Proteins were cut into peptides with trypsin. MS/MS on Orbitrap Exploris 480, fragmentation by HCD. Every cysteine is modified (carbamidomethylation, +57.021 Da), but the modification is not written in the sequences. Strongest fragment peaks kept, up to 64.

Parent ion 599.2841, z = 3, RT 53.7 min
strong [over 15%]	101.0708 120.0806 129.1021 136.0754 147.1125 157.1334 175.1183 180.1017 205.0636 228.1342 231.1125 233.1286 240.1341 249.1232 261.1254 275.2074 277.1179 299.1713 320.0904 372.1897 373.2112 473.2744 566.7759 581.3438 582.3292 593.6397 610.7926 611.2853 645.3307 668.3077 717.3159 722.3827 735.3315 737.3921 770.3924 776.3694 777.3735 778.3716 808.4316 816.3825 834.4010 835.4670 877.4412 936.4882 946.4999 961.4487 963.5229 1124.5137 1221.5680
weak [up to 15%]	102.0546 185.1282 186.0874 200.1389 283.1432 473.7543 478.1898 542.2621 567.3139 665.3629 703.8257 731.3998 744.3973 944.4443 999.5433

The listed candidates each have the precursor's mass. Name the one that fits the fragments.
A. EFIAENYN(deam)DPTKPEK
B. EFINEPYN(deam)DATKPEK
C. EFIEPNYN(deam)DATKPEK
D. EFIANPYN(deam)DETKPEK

Answer: D
Matched b and y ions: 5 for A, 4 for B, 4 for C and 10 for D.

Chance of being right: 95%
What each peak is:
| m/z | ion |
|---|---|
| 129.1021 | y1-H2O |
| 611.2853 | y10^2 |
| 136.0754 | imm. Y |
| 120.0806 | imm. F |
| 249.1232 | a2 |
| 961.4487 | y8 |
| 147.1125 | y1 |
| 372.1897 | b3-H2O |
| 668.3077 | y11^2 |
| 277.1179 | b2 |
| 373.2112 | y3 |
| 1124.5137 | y9 |
| 1221.5680 | y10 |
| 299.1713 | int(IAN) |
| 283.1432 | int(ANP) |
| 102.0546 | a1 |
| 703.8257 | y12^2 |
| 731.3998 | y6 |